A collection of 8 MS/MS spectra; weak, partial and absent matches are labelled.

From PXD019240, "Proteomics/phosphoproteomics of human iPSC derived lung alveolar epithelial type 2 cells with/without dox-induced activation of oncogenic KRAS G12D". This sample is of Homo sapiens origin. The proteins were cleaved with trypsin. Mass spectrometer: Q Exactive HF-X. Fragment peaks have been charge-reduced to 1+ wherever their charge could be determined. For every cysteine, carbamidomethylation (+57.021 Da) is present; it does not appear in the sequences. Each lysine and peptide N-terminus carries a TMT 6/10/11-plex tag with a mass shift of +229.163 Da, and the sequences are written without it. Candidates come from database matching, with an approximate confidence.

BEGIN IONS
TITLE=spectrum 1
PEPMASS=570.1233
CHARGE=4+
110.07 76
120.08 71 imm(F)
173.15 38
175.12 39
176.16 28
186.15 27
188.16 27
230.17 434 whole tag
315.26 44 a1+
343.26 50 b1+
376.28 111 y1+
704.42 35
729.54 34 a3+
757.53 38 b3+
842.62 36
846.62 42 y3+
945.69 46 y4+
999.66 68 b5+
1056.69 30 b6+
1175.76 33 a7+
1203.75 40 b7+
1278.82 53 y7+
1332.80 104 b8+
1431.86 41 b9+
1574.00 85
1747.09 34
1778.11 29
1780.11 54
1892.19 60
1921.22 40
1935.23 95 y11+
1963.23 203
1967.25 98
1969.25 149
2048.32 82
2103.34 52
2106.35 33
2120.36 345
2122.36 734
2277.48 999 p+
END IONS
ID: IGKIEGFEVLKK
ID confidence: 99%
Formula: C96[13C]16H189N19[15N]4O25
Cleavages seen: 8 of 11

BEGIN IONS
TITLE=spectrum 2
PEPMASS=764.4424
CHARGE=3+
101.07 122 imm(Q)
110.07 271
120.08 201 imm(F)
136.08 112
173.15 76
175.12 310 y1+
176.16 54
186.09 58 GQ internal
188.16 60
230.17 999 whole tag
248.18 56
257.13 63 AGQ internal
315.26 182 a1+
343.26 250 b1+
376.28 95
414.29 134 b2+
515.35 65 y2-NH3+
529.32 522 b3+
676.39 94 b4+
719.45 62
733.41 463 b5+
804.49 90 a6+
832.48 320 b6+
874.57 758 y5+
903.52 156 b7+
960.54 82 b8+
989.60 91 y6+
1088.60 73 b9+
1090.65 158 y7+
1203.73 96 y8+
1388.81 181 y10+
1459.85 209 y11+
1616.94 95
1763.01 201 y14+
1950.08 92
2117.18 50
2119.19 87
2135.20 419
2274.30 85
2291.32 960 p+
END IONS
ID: LADFGVAGQLTDTQIKR
ID confidence: 99%
Formula: C96[13C]8H173N25[15N]2O30
Cleavages seen: 13 of 16

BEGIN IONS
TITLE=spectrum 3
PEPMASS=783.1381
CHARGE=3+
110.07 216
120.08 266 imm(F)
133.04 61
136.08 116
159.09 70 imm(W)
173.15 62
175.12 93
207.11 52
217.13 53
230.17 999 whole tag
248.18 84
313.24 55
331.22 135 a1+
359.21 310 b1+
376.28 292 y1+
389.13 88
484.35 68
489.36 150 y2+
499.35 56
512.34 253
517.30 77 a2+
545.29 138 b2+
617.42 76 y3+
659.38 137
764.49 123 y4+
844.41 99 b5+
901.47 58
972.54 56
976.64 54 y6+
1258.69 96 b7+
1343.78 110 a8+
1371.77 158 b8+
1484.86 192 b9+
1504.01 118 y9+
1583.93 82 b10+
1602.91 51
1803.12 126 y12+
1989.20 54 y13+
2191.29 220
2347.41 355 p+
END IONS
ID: EWPSDKGILVFQLK
ID confidence: 99%
Formula: C103[13C]12H182N21[15N]3O27
Cleavages seen: 10 of 13

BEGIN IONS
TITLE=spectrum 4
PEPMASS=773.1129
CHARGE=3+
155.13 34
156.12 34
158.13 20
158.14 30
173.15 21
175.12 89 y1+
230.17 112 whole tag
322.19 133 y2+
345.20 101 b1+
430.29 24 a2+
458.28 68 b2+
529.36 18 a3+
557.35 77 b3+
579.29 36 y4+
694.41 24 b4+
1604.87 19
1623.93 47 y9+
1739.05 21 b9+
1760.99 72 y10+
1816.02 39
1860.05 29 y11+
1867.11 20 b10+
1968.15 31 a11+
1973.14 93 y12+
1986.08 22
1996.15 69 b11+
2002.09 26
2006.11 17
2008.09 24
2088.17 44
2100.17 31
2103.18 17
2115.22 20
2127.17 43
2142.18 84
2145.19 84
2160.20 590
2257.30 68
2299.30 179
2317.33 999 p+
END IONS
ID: DLVHSNKKEQEFR
ID confidence: 99%
Formula: C94[13C]12H172N25[15N]3O29
Cleavages seen: 8 of 12

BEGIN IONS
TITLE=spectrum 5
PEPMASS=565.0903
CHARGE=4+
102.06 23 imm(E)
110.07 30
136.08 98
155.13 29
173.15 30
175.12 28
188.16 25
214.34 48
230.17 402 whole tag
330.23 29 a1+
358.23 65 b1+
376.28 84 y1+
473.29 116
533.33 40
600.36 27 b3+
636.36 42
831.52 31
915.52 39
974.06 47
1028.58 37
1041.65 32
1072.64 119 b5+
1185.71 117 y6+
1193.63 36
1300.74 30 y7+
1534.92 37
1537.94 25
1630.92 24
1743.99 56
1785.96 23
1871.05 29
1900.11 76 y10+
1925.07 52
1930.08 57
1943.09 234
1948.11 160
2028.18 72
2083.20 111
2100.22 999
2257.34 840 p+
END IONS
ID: QLEKDFSSMKK
ID confidence: 90%
Formula: C90[13C]16H177N19[15N]4O27S
Cleavages seen: 5 of 10

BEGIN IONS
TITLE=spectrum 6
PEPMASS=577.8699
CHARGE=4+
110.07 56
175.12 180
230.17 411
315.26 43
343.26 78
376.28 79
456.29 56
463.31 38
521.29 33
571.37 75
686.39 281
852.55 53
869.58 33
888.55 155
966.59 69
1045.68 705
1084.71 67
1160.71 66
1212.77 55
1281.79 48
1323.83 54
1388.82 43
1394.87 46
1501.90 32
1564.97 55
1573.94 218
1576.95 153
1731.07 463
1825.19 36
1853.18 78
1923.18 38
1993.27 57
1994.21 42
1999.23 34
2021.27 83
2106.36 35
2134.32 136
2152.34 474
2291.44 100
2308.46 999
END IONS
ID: unidentified

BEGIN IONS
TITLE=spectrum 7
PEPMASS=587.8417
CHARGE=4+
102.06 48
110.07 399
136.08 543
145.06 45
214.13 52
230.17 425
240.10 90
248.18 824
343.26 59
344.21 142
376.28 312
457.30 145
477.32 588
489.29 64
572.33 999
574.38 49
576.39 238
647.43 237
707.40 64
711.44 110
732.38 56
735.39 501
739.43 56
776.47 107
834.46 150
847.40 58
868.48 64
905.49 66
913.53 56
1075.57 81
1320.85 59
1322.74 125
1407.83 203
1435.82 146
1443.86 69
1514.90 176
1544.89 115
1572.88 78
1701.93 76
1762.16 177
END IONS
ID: no confident match

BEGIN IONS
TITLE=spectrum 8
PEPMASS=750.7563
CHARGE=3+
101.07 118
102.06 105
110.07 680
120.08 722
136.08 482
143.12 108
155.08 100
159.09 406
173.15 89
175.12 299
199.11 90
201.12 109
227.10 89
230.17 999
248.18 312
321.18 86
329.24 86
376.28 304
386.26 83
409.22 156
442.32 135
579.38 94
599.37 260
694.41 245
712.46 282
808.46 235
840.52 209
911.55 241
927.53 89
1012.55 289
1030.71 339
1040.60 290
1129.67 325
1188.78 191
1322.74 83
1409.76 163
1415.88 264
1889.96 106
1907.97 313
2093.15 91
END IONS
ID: no reliable match